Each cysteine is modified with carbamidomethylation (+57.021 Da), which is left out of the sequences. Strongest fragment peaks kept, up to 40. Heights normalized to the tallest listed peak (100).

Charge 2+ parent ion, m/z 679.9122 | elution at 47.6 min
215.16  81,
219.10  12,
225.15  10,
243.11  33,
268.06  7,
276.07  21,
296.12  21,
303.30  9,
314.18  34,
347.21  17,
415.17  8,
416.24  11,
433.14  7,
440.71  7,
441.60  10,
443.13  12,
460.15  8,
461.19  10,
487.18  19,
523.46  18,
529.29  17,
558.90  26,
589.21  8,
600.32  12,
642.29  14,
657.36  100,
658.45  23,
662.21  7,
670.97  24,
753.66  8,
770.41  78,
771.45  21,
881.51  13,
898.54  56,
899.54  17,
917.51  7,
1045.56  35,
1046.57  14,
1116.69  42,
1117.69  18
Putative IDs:
- EIAFQIGLALRK (high, 99%)
Molecular formula: C63H107N17O16 | Calculated monoisotopic mass: 1357.8082 Da | Precursor error: +1.2 ppm | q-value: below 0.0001 | Order not shown by the fragments: E1-I2, R11-K12
Interpreted peaks:
mz,ion
215.16,a2
225.15,b2-18
243.11,b2
296.12,b3-18
303.30,y2
314.18,b3
416.24,y3
433.14,a4
443.13,b4-18
461.19,b4
487.18,y4
523.46,y9^2
558.90,y10^2
589.21,b5
600.32,y5
657.36,y6
658.45,y6 13C
670.97,precursor-18^2
770.41,y7
771.45,y7 13C
881.51,y8-17
898.54,y8
899.54,y8 13C
1045.56,y9
1046.57,y9 13C
1116.69,y10
1117.69,y10 13C

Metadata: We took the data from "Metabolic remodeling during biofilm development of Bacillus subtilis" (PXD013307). Biological source: Bacillus subtilis subsp. subtilis NCIB 3610 = ATCC 6051 = DSM 10. Experimental condition: strain: NCIB 3610; material: pellicle biofilm cells; time: 32 h. Digestion enzyme: trypsin. Peptide fragmentation: HCD. Low-resolution MS/MS; allow 0.5 m/z on fragment masses.